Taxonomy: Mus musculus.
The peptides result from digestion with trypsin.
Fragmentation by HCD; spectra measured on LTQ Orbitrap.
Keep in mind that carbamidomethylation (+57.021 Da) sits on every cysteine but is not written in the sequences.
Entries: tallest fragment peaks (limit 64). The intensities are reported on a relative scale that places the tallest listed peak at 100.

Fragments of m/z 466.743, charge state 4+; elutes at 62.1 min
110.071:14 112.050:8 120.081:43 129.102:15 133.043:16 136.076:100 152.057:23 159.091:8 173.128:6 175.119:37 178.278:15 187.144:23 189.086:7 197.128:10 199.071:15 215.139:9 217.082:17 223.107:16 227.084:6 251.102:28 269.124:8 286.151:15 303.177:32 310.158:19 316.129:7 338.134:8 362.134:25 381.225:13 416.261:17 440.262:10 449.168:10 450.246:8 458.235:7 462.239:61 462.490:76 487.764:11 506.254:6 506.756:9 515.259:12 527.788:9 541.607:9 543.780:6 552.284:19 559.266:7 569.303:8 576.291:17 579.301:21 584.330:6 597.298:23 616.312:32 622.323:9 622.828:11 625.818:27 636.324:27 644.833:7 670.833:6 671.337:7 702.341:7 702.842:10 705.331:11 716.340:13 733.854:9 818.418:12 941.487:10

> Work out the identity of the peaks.
y1 at 175.119 | y2 at 303.177 | y3 at 416.261 | y4 at 576.291 | y5 at 705.331 | y6 at 818.418 | y7^2 at 487.764 | y8^2 at 552.284 | y9^2 at 625.818 | y11^2 at 733.854 | y12^3 at 541.607 | y13^3 at 579.301 | b10^2 at 644.833 | y2-17 at 286.151 | y4-17 at 559.266 | b3-17 at 381.225 | b5-17 at 597.298 | b8-17^2 at 515.259 | b10-17^2 at 636.324 | b11-17^2 at 716.340 | parent-18^4 at 462.239 | parent-17^4 at 462.490 | internal-SE-28 at 189.086 | internal-SE-18 at 199.071 | internal-SE at 217.082 | immonium F at 120.081 | immonium C(cam) at 133.043

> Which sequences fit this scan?
QLRSEFERLECLQR (very high)

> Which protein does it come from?
Plectin (Plec, Q9QXS1), residues 531 to 544.